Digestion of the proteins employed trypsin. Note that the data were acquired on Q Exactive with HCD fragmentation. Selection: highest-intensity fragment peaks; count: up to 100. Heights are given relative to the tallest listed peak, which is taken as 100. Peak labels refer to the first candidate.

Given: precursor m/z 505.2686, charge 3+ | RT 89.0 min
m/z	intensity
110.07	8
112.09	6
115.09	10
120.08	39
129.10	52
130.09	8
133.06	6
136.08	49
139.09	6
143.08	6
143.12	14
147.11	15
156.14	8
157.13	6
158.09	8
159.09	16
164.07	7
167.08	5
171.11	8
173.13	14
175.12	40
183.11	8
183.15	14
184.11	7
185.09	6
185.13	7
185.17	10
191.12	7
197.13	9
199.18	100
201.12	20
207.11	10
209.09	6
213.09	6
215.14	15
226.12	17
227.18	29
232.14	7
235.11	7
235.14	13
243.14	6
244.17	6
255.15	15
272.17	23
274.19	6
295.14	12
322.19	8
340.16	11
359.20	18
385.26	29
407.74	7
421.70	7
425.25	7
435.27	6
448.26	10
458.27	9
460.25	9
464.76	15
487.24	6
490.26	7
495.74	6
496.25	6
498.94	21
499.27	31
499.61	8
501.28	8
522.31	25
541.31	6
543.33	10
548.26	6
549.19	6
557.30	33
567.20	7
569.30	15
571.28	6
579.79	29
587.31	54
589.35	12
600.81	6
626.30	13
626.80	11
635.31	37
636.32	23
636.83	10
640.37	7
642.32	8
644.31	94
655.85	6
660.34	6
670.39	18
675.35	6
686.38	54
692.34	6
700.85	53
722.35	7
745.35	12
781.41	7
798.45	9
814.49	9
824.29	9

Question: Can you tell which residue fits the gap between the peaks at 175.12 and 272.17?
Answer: The peaks are 97.05 apart, matching proline (P) with residue mass 97.05.

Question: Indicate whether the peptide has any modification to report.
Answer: Yes, modified as follows: formylation on T9.

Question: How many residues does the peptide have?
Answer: The peptide is 13 residues long.

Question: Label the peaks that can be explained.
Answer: 175.12 -> y1+; 272.17 -> y2+; 359.20 -> y3+; 458.27 -> y4+; 587.31 -> y5+; 686.38 -> y6+; 407.74 -> y7++; 464.76 -> y8++; 579.79 -> y10++; 644.31 -> y11++; 700.85 -> y12++; 227.18 -> b2+; 158.09 -> y1-NH3+; 255.15 -> y2-NH3+; 569.30 -> y5-H2O+; 571.28 -> y10-NH3++; 635.31 -> y11-H2O++; 692.34 -> y12-NH3++; 199.18 -> a2+; 167.08 -> internal SP-H2O; 185.09 -> internal SP; 215.14 -> internal LE-CO; 243.14 -> internal LE; 112.09 -> R-NH3 immonium

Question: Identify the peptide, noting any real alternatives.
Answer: {"LLEDDNKVT[Formyl]VSPR": "90%"}